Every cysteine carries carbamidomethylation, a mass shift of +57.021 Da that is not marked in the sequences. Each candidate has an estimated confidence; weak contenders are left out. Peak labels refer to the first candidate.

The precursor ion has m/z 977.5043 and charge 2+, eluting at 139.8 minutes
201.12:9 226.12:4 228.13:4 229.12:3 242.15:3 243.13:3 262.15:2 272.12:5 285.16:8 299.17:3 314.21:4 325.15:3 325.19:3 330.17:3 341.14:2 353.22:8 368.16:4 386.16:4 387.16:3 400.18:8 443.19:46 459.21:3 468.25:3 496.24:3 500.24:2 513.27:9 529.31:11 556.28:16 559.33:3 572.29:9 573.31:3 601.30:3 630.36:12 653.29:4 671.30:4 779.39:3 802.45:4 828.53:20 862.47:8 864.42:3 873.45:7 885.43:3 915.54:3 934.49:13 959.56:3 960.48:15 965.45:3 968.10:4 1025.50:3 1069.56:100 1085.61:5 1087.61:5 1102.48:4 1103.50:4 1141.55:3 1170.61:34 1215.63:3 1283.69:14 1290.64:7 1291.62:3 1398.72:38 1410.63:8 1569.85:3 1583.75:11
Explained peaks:
262.15 y2 +SR
529.31 y5 +PVA
630.36 y6 +T
873.45 y8 +QD
1069.56 y10 +PV
1170.61 y11 +T
1283.69 y12 +L
1398.72 y13 +D
272.12 b2 +[Carbamyl]-DL
386.16 b3 +N
443.19 b4 +G
556.28 b5 +I
671.30 b6 +D
885.43 b8 +LT
368.16 b3-H2O
653.29 b6-H2O
965.45 b9-NH3
201.12 internal-ID-CO
228.13 internal-LN
229.12 internal-ID
285.16 internal-LNG
325.19 internal-PVQ
330.17 internal-DLT
400.18 internal-NGID
ID: [Carbamyl]-DLNGIDLTPVQDTPVASR
Probability: 99%
Monoisotopic mass: 1952.9803 Da
Error: +7.0 ppm
Backbone bonds with an ion: 11 of 17
Protein: Axin interactor, dorsalization-associated protein (AIDA, Q96BJ3)
Organism: Homo sapiens

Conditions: Sample source (organism): Homo sapiens. Experimental condition: run type: fraction series; material: cell lysate tryptic digest; method: 2D SCX-RP UHPLC-MS/MS, long gradients; fraction: SCX flow-through. The protein sample was treated with trypsin for digestion. The fragments were produced by HCD.